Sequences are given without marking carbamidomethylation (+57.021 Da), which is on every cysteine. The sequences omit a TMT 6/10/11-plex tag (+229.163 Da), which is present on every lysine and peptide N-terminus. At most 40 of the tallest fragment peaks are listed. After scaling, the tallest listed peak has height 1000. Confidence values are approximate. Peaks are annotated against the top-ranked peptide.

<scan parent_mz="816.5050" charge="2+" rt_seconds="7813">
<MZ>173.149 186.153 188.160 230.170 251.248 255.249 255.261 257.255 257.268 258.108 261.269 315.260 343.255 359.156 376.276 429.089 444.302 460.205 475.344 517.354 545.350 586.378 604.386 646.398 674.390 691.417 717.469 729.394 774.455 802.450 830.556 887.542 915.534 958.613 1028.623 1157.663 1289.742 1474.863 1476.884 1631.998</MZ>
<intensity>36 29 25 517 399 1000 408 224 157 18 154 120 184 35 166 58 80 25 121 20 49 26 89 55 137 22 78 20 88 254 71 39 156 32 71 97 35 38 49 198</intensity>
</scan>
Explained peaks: y1 376.276 | y2 475.344 | y3 604.386 | y4 717.469 | y5 830.556 | y6 958.613 | y9 1289.742 | b1 343.255 | b2 444.302 | b3 545.350 | b4 674.390 | b5 802.450 | b6 915.534 | b7 1028.623 | b8 1157.663 | y3-18 586.378 | a1 315.260 | a3 517.354 | a4 646.398 | a5 774.455 | a6 887.542 | p 1631.998 | TEQ internal 359.156 | TTEQ internal 460.205 | whole tag 230.170
Ranking:
#1 LTTEQLLEVK (99%)
Intensity explained: 51%; Backbone bonds with an ion: 9 of 9; Stretches of unproven order: none

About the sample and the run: Species of origin: Cyprinodon variegatus. Sample details: run type: fraction series; material: liver; sex: male; TMT mix: 5 ethinyl estradiol 100 ng/L pools and 5 solvent control (DMSO) pools; time: 7 days exposure. Digestion: trypsin. MS used: LTQ Orbitrap Elite.